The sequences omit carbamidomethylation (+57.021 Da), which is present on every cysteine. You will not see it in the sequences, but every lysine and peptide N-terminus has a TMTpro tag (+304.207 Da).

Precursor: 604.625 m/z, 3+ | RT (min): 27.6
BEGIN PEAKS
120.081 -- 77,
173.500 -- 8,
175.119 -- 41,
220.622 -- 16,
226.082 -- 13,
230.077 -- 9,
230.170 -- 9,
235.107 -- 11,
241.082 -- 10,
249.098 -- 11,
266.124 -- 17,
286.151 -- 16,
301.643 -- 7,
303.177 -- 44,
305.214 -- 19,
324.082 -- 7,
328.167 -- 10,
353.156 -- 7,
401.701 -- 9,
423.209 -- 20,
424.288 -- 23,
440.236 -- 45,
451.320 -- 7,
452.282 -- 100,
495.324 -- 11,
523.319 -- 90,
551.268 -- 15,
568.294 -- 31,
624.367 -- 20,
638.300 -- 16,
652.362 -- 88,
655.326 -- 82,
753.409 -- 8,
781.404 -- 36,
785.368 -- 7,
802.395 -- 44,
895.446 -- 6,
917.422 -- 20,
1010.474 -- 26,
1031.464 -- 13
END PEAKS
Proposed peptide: FAEENDFSQHQR
Assignment confidence: secure, 99%
Lower-ranked matches: n/a
Modified residues: only the fixed ones
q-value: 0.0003
Protein's organism: Rattus norvegicus
Residues the ladder does not order: none
Interpreted peaks:
175.119: y1
303.177: y2
440.236: y3
220.622: y3^2
568.294: y4
655.326: y5
328.167: y5^2
802.395: y6
401.701: y6^2
917.422: y7
1031.464: y8
452.282: b1
523.319: b2
652.362: b3
781.404: b4
895.446: b5
1010.474: b6
286.151: y2-NH3
423.209: y3-NH3
551.268: y4-NH3
638.300: y5-NH3
785.368: y6-NH3
424.288: a1
495.324: a2
624.367: a3
753.409: a4
230.077: internal-ND
235.107: internal-FS
266.124: internal-QH
353.156: internal-SQH
120.081: Imm-F
305.214: tag ion

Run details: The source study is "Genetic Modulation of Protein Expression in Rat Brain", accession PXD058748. Sample species: Rattus norvegicus. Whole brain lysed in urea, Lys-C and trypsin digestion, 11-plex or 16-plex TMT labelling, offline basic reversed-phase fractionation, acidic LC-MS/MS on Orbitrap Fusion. Conditions of this sample: material: whole brain. enzyme=trypsin. Acquisition: HCD on Orbitrap Fusion.